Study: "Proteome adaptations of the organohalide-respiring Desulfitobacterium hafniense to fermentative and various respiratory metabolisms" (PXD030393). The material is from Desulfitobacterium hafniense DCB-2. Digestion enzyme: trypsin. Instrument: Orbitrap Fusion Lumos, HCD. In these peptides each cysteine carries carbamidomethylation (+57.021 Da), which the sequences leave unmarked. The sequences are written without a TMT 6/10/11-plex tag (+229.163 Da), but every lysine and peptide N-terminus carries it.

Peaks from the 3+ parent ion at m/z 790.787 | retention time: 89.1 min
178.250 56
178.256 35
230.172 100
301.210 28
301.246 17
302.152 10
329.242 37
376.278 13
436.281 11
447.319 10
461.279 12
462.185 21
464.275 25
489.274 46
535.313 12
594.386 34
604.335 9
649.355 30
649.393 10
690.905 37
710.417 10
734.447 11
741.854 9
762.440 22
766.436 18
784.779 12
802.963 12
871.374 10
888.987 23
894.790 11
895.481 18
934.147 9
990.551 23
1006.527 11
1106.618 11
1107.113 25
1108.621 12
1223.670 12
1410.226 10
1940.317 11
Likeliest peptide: AYANLIDKQEGDFAK (near certain)
PTMs: only the fixed ones
Monoisotopic mass: 2369.3199 Da
Bonds covered: 11 of 14
From protein: Uncharacterized protein (Dhaf_0992, B8FYG5)
Protein's organism: Desulfitobacterium hafniense
Order not shown by the fragments: I6-D7, K8-Q9, G11-D12
What each peak is:
ion	m/z
whole tag	230.17
b1	301.21
y1	376.28
a2	436.28
y2	447.32
b2	464.28
b3	535.31
y3	594.39
b4	649.36
y8++	690.91
a5	734.45
b5	762.44
y5	766.44
p-H2O+++	784.78
b10++	802.96
b12++	888.99
y6	895.48
b7	990.55